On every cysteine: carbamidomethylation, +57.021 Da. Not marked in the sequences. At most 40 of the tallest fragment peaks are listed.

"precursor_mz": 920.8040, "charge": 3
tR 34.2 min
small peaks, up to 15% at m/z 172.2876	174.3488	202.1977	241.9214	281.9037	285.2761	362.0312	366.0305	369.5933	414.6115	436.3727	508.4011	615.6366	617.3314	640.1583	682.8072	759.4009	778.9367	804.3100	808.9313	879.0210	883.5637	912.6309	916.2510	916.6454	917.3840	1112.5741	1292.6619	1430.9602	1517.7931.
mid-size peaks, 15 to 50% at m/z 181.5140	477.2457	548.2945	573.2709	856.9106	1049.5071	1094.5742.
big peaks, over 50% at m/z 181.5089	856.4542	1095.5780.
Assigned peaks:
1095.58,y_10
548.29,y_10^2
1517.79,y_14
759.40,y_14^2
856.45,y_16^2
1094.57,y_22^2
573.27,b_6
1049.51,b_12
477.25,internal PGGPPA
617.33,internal PPPPEV
Best match: EVGGVMPGGPPAPPPPEVPEPLTAQPSR, probability 60%
Observed mass: 2759.390 Da

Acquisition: The sample is from Chlamydomonas reinhardtii. The study determines the structure of retrograde intraflagellar transport trains in Chlamydomonas cilia using cryo-electron tomography and in situ cross-linking mass spectrometry. Cilia from a temperature-sensitive dynein-2 mutant, shifted to the restrictive temperature to enrich retrograde trains, were cross-linked with DSSO during deciliation. Size-exclusion fractions of the digest were analysed by LC-MS in two independent preparations. Protein cleavage by trypsin. Analysis was carried out on Orbitrap Eclipse.